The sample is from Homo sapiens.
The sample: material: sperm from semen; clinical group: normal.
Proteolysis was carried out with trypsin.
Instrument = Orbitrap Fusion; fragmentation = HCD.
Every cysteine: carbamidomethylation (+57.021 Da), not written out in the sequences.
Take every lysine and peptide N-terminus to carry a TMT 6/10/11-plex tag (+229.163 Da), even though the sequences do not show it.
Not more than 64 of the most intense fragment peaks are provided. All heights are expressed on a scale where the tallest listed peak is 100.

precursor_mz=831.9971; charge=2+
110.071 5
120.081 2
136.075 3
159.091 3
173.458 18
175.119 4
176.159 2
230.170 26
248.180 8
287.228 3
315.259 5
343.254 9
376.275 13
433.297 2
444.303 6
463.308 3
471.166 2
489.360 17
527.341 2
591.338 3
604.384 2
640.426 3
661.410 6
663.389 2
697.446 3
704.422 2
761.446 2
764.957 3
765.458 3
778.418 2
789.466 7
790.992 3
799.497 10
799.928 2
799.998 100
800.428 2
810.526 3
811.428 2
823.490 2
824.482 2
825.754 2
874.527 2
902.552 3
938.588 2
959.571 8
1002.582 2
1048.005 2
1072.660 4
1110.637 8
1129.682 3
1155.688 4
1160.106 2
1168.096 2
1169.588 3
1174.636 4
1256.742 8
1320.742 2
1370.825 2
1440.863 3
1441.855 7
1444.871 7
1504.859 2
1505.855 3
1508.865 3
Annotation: 376.275 [y1] | 489.360 [y2] | 604.384 [y3] | 661.410 [y4] | 789.466 [y5] | 902.552 [y6] | 959.571 [y7] | 1072.660 [y8] | 1320.742 [y10] | 343.254 [b1] | 444.303 [b2] | 591.338 [b3] | 704.422 [b4] | 761.446 [b5] | 874.527 [b6] | 1002.582 [b7] | 1174.636 [b9] | 1155.688 [y9-CH4SO] | 1256.742 [y10-CH4SO] | 527.341 [b3-CH4SO] | 640.426 [b4-CH4SO] | 697.446 [b5-CH4SO] | 810.526 [b6-CH4SO] | 938.588 [b7-CH4SO] | 1110.637 [b9-CH4SO] | 315.259 [a1] | 799.998 [precursor-CH4SO^2] | 823.490 [precursor-NH3^2] | 230.170 [whole tag]
Peptide candidates:
1. ITM[Oxidation]LGIQGDLK [confident, 99%]
Formula: C68[13C]8H133N15[15N]2O21S; Theoretical neutral mass: 1661.9792 Da; Backbone bonds with an ion: 10 of 10; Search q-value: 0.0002; Protein match: Tissue alpha-L-fucosidase (FUCA1, P04066); Protein positions: 421-431; Observed mass: 1661.980 Da; Residues whose order the peaks leave open: none